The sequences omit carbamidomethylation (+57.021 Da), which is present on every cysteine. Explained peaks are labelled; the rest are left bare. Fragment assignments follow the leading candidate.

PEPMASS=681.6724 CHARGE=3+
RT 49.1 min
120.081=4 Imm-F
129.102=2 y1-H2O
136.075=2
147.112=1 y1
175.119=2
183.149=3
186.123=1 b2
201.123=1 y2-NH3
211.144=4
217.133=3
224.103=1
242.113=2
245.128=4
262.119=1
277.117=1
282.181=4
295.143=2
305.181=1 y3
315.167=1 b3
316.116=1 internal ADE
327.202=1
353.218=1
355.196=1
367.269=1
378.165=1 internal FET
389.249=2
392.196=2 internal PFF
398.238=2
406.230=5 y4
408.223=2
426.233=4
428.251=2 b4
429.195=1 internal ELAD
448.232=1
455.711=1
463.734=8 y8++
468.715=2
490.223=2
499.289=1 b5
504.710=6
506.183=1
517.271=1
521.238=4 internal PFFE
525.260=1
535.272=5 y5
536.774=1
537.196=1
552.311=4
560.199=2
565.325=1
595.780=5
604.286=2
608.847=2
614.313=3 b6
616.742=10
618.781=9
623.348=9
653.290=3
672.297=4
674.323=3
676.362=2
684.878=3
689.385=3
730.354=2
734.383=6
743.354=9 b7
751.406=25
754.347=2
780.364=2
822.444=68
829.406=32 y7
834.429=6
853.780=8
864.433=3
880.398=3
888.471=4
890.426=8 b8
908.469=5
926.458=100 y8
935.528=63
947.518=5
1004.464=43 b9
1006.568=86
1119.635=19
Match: GKELADEFNIPFFETSAK 0.99
Modifications: none; Chemical formula: C94H139N21O30; Calculated monoisotopic mass: 2041.9997 Da; Precursor mass error: -2.1 ppm; Matched intensity: 36%; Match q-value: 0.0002; Protein match: Uncharacterized protein (PPAR00522_LOCUS13082, A0A7S0V162); Precursor neutral mass: 2041.995 Da; Order not fixed by the main ion series: G1-K2, S16-A17

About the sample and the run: The sample was taken from Polytomella sp. SAG 198.80. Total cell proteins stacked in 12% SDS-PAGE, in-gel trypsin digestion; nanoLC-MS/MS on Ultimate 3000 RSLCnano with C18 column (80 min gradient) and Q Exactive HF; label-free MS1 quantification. Sample details: strain: SAG 198.80; material: cells; medium: HAP medium with acetate (1 gC/L); time: exponential growth phase. Enzyme used for proteolysis: trypsin. The instrument in this experiment was Q Exactive HF.